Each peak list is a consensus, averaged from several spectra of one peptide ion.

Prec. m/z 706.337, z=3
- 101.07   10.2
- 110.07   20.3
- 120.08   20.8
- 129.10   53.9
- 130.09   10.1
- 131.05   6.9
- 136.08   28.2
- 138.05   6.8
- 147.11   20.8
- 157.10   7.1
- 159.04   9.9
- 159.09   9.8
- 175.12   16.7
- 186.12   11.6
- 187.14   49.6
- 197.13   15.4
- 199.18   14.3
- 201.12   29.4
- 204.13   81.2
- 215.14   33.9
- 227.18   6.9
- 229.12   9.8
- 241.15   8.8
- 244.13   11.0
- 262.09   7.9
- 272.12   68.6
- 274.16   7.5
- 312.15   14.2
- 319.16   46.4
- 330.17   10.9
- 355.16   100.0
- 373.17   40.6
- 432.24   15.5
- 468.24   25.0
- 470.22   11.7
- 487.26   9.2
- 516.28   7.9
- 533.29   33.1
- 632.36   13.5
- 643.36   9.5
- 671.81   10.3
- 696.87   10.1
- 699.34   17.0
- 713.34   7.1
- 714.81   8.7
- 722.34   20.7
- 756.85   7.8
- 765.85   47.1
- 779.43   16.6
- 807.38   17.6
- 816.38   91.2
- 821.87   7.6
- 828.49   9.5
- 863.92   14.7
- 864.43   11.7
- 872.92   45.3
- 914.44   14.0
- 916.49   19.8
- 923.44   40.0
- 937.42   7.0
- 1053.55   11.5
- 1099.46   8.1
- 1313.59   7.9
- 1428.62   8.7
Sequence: (carb)-DITLTSTC(cam)EHHFVTIDGK
Confidence in the match: 99%
Close rivals: -
Formula: C90H141N25O32S | Explained intensity: 83% | Bond coverage: 16 of 17 | Protein's organism: Escherichia coli | Order not fixed by the main ion series: C8-E9
Peak identities: imm(H) 110.07 | imm(F) 120.08 | y1-H2O 129.10 | y1-NH3 130.09 | a1 131.05 | y1 147.11 | b1 159.04 | y2-H2O 186.12 | int(IT-CO) 187.14 | int(IT-H2O) 197.13 | int(VT) 201.12 | y2 204.13 | int(IT) 215.14 | int(ID) 229.12 | a2 244.13 | int(TC(cam)) 262.09 | b2 272.12 | int(TID-H2O) 312.15 | y3 319.16 | int(TID) 330.17 | b3-H2O 355.16 | b3 373.17 | y4 432.24 | b4-H2O 468.24 | y5 533.29 | y6 632.36 | y11²⁺ 671.81 | y12-H2O²⁺ 713.34 | y12²⁺ 722.34 | y13-H2O²⁺ 756.85 | y13²⁺ 765.85 | y7 779.43 | y14-H2O²⁺ 807.38 | y14²⁺ 816.38 | y15-H2O²⁺ 863.92 | y15-H2O²⁺ 13C 864.43 | y15²⁺ 872.92 | y16-H2O²⁺ 914.44 | y8 916.49 | y16²⁺ 923.44 | y9 1053.55

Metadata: The sample analysed here came from Escherichia coli. Method used for fragmentation: HCD.